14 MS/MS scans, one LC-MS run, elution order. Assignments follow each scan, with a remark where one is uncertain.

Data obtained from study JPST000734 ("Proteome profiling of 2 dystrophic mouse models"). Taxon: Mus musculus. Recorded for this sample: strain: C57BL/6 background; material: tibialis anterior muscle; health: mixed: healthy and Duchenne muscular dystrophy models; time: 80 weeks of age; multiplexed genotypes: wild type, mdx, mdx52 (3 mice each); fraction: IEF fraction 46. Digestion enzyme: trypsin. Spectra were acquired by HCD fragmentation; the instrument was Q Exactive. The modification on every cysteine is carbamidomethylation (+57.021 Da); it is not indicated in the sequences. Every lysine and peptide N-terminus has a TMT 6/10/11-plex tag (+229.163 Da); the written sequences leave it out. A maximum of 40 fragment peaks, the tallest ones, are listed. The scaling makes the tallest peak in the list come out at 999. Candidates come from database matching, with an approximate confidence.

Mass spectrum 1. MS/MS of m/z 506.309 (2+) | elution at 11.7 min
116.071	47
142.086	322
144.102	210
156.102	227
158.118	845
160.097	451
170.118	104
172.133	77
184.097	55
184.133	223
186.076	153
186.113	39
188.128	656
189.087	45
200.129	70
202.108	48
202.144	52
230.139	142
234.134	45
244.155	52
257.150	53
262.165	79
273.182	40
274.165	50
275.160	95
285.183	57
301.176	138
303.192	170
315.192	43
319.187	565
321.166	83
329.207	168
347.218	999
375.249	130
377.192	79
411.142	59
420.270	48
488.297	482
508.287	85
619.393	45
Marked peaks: none
Ranking: no confident match

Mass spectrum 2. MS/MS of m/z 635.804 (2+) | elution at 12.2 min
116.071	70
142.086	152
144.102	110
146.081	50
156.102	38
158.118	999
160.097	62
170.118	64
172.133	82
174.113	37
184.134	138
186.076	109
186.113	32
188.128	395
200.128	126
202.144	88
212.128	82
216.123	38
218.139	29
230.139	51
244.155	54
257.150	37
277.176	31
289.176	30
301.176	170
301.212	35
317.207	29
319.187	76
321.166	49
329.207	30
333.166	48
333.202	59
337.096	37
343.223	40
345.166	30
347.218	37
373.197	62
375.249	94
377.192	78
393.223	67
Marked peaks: none
Ranking: unidentified

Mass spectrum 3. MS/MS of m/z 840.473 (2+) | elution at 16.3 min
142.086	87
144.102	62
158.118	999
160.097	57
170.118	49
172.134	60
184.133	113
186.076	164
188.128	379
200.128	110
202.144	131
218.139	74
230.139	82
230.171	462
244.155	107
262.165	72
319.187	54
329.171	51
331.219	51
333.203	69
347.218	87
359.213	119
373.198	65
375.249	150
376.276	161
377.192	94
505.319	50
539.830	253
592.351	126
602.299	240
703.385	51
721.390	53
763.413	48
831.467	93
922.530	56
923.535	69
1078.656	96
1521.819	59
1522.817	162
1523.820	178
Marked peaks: {"y1": 376.276, "y2": 505.319, "y3": 592.351, "y4": 721.390, "y5": 1078.656, "y5^2": 539.830, "b1": 359.213, "b3": 602.299, "y4-18": 703.385, "a1": 331.219, "precursor-18^2": 831.467, "intact tag": 230.171}
Ranking:
* EQDKESEK | confident, 99%
PTMs: only the fixed ones
Elemental formula: C63[13C]12H125N14[15N]3O25
Theoretical neutral mass: 1678.9346 Da
Intensity explained: 32%

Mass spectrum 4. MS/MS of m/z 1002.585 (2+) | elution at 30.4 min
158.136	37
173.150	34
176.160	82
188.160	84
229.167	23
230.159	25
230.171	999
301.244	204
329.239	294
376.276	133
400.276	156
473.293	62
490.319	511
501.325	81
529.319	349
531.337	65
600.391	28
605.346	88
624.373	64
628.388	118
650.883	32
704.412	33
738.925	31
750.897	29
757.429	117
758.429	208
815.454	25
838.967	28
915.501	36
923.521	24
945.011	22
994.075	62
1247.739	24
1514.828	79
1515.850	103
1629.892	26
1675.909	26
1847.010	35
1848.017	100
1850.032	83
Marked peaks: {"y1": 376.276, "y2": 490.319, "y3": 605.346, "y4": 704.412, "y7": 1247.739, "y7^2": 624.373, "b1": 329.239, "b2": 400.276, "b3": 529.319, "b4": 628.388, "b5": 757.429, "b8^2": 650.883, "y2-17": 473.293, "a1": 301.244, "a3": 501.325, "a4": 600.391, "precursor-17^2": 994.075, "intact tag": 230.171}
Ranking:
* VAEVEGEKVDNK | confident, 99%
PTMs: only the fixed ones
Elemental formula: C79[13C]12H153N18[15N]3O28
Theoretical neutral mass: 2003.1508 Da
Intensity explained: 74%

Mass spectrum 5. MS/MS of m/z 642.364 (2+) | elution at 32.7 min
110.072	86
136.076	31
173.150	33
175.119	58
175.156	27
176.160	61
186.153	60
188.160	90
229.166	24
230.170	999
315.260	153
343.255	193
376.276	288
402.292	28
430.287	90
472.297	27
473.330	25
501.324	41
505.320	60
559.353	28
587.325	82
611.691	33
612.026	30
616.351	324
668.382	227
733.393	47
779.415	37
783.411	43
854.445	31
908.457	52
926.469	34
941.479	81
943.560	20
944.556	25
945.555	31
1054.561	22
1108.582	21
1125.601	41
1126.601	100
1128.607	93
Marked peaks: {"y1": 376.276, "y2": 505.320, "y3": 668.382, "y4": 783.411, "y5": 854.445, "y6": 941.479, "b1": 343.255, "b2": 430.287, "b3": 501.324, "b4": 616.351, "b5": 779.415, "b6": 908.457, "a1": 315.260, "a2": 402.292, "a3": 473.330, "immonium Y": 136.076, "intact tag": 230.170}
Ranking:
* LSADYEK | confident, 99%
PTMs: only the fixed ones
Elemental formula: C52[13C]8H96N10[15N]2O18
Theoretical neutral mass: 1282.7175 Da
Intensity explained: 72%

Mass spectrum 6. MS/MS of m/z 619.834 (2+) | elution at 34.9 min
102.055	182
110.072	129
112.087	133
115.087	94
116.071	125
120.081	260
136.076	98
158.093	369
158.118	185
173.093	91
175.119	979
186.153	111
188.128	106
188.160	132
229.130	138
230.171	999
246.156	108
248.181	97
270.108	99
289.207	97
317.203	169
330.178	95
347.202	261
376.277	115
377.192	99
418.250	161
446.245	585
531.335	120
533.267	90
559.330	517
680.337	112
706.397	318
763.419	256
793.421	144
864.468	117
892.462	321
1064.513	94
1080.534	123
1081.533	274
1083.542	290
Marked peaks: {"y1": 175.119, "y2": 246.156, "y3": 347.202, "y5": 533.267, "y6": 680.337, "y7": 793.421, "b1": 317.203, "b2": 446.245, "b3": 559.330, "b4": 706.397, "b5": 763.419, "b6": 892.462, "y1-17": 158.093, "y2-17": 229.130, "y3-17": 330.178, "a1": 289.207, "a2": 418.250, "a3": 531.335, "a6": 864.468, "internal-TA": 173.093, "immonium E": 102.055, "immonium R-17": 112.087, "immonium F": 120.081, "intact tag": 230.171}
Ranking:
* SELFGETAR | confident, 99%
PTMs: only the fixed ones
Elemental formula: C51[13C]4H88N13[15N]O18
Theoretical neutral mass: 1237.6506 Da
Intensity explained: 75%

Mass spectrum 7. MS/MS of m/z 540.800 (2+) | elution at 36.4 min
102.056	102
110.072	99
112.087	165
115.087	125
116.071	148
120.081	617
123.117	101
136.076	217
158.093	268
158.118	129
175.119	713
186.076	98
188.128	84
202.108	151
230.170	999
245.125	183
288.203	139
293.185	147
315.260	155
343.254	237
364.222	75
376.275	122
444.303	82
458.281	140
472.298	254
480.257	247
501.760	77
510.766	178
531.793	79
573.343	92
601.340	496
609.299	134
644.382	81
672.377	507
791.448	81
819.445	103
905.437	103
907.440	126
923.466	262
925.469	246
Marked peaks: {"y1": 175.119, "y4": 480.257, "y5": 609.299, "b1": 343.254, "b2": 472.298, "b3": 601.340, "b4": 672.377, "b5": 819.445, "y1-17": 158.093, "y2-17": 245.125, "a1": 315.260, "a2": 444.303, "a3": 573.343, "a4": 644.382, "a5": 791.448, "precursor-18^2": 531.793, "immonium E": 102.056, "immonium R-17": 112.087, "immonium F": 120.081, "intact tag": 230.170}
Ranking:
* LEEAFSR | confident, 99%
PTMs: only the fixed ones
Elemental formula: C45[13C]4H78N11[15N]O15
Theoretical neutral mass: 1079.5814 Da
Intensity explained: 67%

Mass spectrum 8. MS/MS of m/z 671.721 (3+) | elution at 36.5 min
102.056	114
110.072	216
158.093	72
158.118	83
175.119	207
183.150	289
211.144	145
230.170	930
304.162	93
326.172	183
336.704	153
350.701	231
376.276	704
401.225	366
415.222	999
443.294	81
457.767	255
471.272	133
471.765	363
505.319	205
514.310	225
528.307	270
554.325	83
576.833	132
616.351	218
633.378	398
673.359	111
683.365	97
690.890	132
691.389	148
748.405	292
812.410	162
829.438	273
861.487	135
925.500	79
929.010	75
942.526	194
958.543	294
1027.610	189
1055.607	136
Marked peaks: {"y1": 376.276, "y2": 505.319, "y3": 633.378, "y4": 748.405, "y5": 861.487, "y6": 958.543, "b2": 443.294, "b4^2": 350.701, "b5": 829.438, "b5^2": 415.222, "b6": 942.526, "b6^2": 471.765, "b7": 1055.607, "b7^2": 528.307, "b8^2": 576.833, "b10^2": 690.890, "y3-17": 616.351, "b3-17": 554.325, "b4-17": 683.365, "b5-17": 812.410, "b6-17": 925.500, "a7": 1027.610, "internal-LP-28": 183.150, "internal-LP": 211.144, "internal-PLD": 326.172, "immonium E": 102.056, "intact tag": 230.170, "b10^2 M+1": 691.389}
Ranking:
* GRQEEILPLDQEK | confident, 99%
PTMs: only the fixed ones
Elemental formula: C82[13C]8H151N21[15N]2O28
Theoretical neutral mass: 2012.1308 Da
Intensity explained: 79%

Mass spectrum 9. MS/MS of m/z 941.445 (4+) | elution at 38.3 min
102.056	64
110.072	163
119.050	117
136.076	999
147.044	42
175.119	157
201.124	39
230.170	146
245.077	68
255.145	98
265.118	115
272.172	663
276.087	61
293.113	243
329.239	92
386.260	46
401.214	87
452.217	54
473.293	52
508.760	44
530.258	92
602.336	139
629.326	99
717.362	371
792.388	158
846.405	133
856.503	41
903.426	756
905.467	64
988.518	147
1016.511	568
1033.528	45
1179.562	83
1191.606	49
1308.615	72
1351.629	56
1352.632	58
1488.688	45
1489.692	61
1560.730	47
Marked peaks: {"y1": 175.119, "y2": 272.172, "y3": 401.214, "y4": 530.258, "y5": 629.326, "y6": 792.388, "y7": 905.467, "y8": 1033.528, "y10": 1191.606, "y11": 1351.629, "y12": 1488.688, "b1": 329.239, "b2": 386.260, "b3": 473.293, "b4": 602.336, "b5": 717.362, "b6": 846.405, "b7": 903.426, "b8": 1016.511, "b10": 1308.615, "y2-17": 255.145, "y8-17^2": 508.760, "a8": 988.518, "internal-ED": 245.077, "internal-YE-28": 265.118, "internal-YE": 293.113, "immonium E": 102.056, "immonium H": 110.072, "immonium Y": 136.076, "intact tag": 230.170, "y11 M+1": 1352.632, "y12 M+1": 1489.692}
Ranking:
* VGSEDEGLYEVSATNTHGQAHCSAQLYVEEPR | confident, 99%
PTMs: only the fixed ones
Elemental formula: C156[13C]4H245N44[15N]O58S
Theoretical neutral mass: 3761.7430 Da
Intensity explained: 92%

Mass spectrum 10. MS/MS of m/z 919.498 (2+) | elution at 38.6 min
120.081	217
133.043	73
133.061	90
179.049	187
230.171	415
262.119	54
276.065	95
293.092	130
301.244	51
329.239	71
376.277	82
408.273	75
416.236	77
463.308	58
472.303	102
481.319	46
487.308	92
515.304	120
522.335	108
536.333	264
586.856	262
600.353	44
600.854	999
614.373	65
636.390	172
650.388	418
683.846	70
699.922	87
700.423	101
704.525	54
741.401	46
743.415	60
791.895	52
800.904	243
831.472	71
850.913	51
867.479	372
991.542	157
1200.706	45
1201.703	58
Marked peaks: none
Ranking: unknown

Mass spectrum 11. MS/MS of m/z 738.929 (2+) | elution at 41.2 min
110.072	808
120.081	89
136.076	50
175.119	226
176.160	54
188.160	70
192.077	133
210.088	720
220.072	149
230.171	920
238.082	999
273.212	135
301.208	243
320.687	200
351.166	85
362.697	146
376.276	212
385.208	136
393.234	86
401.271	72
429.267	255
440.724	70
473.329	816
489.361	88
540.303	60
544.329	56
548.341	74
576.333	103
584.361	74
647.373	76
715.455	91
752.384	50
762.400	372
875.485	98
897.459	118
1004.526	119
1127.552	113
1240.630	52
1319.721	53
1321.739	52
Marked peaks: {"y1": 376.276, "y2": 473.329, "y4": 715.455, "b1": 301.208, "b2": 429.267, "b3": 576.333, "b4": 647.373, "b5": 762.400, "b6": 875.485, "b7": 1004.526, "y3-18": 584.361, "a1": 273.212, "a2": 401.271, "a3": 548.341, "immonium F": 120.081, "intact tag": 230.171}
Ranking:
* AQFADIEPK | confident, 99%
PTMs: only the fixed ones
Elemental formula: C62[13C]8H111N13[15N]2O19
Theoretical neutral mass: 1475.8390 Da
Intensity explained: 45%

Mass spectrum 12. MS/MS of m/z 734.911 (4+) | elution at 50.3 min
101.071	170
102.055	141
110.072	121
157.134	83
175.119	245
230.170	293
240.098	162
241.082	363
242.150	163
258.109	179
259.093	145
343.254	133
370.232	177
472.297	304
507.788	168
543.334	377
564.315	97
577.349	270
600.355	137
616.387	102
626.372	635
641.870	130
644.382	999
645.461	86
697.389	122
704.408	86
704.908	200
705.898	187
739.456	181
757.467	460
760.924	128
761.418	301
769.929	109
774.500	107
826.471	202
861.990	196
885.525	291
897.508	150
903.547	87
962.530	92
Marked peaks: {"y1": 175.119, "y3": 645.461, "y4": 774.500, "y5": 903.547, "y7^2": 577.349, "y8^2": 641.870, "y9^2": 705.898, "y10^2": 769.929, "y11^2": 826.471, "y12^2": 861.990, "y13^2": 897.508, "b1": 343.254, "b2": 472.297, "b3": 543.334, "b4": 644.382, "b5": 757.467, "b6": 885.525, "y9-17^2": 697.389, "y10-18^2": 760.924, "y10-17^2": 761.418, "b4-18": 626.372, "b5-18": 739.456, "a4": 616.387, "internal-QE-18": 240.098, "internal-EE-18": 241.082, "internal-LQ": 242.150, "internal-QE": 258.109, "internal-EE": 259.093, "immonium Q": 101.071, "immonium E": 102.055, "immonium H": 110.072, "intact tag": 230.170}
Ranking:
* LEATLQEEAAIQQEHLEELKR | confident, 99%
PTMs: only the fixed ones
Elemental formula: C122[13C]8H216N32[15N]2O42
Theoretical neutral mass: 2935.6020 Da
Intensity explained: 88%

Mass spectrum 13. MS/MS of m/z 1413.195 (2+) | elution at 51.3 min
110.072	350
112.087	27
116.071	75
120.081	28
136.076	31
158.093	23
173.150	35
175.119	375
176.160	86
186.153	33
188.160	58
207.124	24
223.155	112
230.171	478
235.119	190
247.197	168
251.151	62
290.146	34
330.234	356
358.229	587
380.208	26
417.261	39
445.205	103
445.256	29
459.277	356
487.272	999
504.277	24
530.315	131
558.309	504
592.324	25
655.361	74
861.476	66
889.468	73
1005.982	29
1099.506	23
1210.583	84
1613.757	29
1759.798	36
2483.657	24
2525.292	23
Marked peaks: {"y1": 175.119, "y2": 290.146, "y4": 504.277, "b1": 358.229, "b2": 487.272, "b3": 558.309, "b4": 655.361, "b6": 889.468, "y1-17": 158.093, "y10-64": 1210.583, "a1": 330.234, "a2": 459.277, "a3": 530.315, "a6": 861.476, "internal-PH-28": 207.124, "internal-HI-28": 223.155, "internal-PH": 235.119, "internal-HI": 251.151, "internal-PPHI": 445.256, "internal-PPHIF": 592.324, "immonium H": 110.072, "immonium R-17": 112.087, "immonium F": 120.081, "immonium Y": 136.076, "intact tag": 230.171}
Ranking:
* QEAPPHIFSISDNAYQFM[Oxidation]LTDR | probable, 90%
PTMs: oxidation on M18
Elemental formula: C123[13C]4H190N31[15N]O39S
Theoretical neutral mass: 2824.3693 Da
Intensity explained: 87%

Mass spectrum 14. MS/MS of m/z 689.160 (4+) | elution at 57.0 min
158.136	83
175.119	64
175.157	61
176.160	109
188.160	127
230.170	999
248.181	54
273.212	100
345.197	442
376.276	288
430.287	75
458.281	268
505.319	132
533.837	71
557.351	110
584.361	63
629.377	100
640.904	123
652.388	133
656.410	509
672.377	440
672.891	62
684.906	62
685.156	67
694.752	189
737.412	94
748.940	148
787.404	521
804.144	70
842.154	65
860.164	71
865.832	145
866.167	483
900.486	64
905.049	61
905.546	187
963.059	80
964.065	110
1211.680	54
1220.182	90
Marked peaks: {"y1": 376.276, "y2": 505.319, "y3": 652.388, "y5^2": 533.837, "y6^2": 584.361, "y7^2": 640.904, "y9^2": 748.940, "y11^3": 656.410, "y12^3": 694.752, "b1": 345.197, "b2": 458.281, "b3": 557.351, "b4": 672.377, "b5": 787.404, "b6": 900.486, "b7^2": 629.377, "b8^2": 672.891, "b9^2": 737.412, "a2": 430.287, "precursor-17^4": 684.906, "intact tag": 230.170, "precursor-17^4 M+1": 685.156}
Ranking:
* DLVDDLKSELTGKFEK | confident, 99%
PTMs: only the fixed ones
Elemental formula: C113[13C]16H213N23[15N]4O37
Theoretical neutral mass: 2752.6034 Da
Intensity explained: 71%